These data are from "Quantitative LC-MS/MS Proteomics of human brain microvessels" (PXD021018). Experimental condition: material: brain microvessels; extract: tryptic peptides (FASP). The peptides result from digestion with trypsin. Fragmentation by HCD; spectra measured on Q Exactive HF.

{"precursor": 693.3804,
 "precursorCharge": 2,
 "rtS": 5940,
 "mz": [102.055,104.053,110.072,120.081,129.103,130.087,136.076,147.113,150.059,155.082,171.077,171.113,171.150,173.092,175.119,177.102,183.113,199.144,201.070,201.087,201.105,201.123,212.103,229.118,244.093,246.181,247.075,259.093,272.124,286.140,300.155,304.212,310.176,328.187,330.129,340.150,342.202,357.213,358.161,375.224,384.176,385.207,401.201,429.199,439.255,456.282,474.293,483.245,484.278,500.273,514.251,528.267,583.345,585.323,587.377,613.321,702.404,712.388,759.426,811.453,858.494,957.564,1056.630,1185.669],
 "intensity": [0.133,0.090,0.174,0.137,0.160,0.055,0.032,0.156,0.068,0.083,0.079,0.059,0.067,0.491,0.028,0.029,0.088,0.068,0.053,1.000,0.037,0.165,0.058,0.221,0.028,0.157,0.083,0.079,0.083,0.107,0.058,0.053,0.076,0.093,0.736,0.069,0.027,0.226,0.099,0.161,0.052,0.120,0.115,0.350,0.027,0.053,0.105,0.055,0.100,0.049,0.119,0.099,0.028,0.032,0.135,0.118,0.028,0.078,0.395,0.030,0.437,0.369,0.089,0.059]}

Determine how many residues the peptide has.
Residue count: 13.

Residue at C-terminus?
Lysine, symbol K.

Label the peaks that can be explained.
y1 at 147.113, y2 at 246.181, y3 at 375.224, y4 at 474.293, y5 at 587.377, y6 at 702.404, y7 at 759.426, y8 at 858.494, y9 at 957.564, y10 at 1056.630, y11 at 1185.669, b2 at 201.087, b3 at 330.129, b4 at 429.199, b5 at 528.267, y1-H2O at 129.103, y1-NH3 at 130.087, y3-H2O at 357.213, y4-H2O at 456.282, a2 at 173.092, a4 at 401.201, a5 at 500.273, internal-VV-CO at 171.150, internal-VV at 199.144, internal-EV-CO at 201.123, internal-EV at 229.118, internal-EE at 259.093, internal-VGD at 272.124, internal-GDL at 286.140, internal-EVV-H2O at 310.176, internal-EVV at 328.187, internal-EEV-H2O at 340.150, internal-LVE at 342.202, internal-EEV at 358.161, internal-VGDL at 385.207, E immonium at 102.055

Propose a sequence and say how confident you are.
AEEVVVGDLVEVK (confidence 99%)

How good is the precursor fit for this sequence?
Theoretical m/z 693.3798; mass error +0.9 ppm.

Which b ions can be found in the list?
b2, b3, b4 and b5.